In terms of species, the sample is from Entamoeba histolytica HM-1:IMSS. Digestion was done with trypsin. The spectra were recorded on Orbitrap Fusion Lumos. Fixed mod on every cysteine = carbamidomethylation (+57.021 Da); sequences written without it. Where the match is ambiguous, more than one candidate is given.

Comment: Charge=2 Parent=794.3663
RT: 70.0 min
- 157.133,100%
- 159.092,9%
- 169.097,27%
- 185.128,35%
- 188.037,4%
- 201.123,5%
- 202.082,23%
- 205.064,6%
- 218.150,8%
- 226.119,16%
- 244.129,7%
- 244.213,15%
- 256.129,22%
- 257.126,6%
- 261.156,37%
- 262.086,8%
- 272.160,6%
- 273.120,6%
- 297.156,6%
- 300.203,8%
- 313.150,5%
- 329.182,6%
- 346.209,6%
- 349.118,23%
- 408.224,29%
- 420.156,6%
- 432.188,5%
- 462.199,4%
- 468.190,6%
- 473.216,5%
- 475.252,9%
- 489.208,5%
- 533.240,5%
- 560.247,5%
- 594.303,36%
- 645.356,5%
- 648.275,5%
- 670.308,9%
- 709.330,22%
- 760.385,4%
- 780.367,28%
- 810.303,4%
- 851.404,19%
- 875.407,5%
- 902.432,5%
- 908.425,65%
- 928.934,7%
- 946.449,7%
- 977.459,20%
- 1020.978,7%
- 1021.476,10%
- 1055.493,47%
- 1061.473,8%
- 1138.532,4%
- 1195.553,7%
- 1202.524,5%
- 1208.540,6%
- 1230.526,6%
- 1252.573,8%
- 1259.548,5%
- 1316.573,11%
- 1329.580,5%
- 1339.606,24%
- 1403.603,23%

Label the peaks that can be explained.
y2 +NK: 261.156
y3 +F: 408.224
y4 +W: 594.303
y5 +D: 709.330
y6 +A: 780.367
y7 +A: 851.404
y8 +G: 908.425
y9 +F: 1055.493
y10 +M(ox): 1202.524
y11 +G: 1259.548
y12 +G: 1316.573
y13 +S: 1403.603
b2 +AI: 185.128
b3 +S: 272.160
b4 +G: 329.182
b6 +GM(ox): 533.240
y2-NH3: 244.129
y10-CH4SO: 1138.532
y11-CH4SO: 1195.553
y12-CH4SO: 1252.573
y13-CH4SO: 1339.606
a2: 157.133
IS internal: 201.123
SGG internal: 202.082
GM(ox) internal: 205.064
GGM(ox) internal: 262.086
SGGM(ox) internal: 349.118
Imm-W: 159.092

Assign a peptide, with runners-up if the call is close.
AISGGM(ox)FGAADWFNK
ID confidence: firm, 99%

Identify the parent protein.
Alpha-1,4 glucan phosphorylase (EHI_096830, C4LWJ2), residues 776 to 790 (shared; other genes: 1).

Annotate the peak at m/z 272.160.
The ion b3 gives the peak at m/z 272.160; it corresponds to the first 3 residues (AIS), charge 1+.

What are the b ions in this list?
b2, b3, b4 and b6.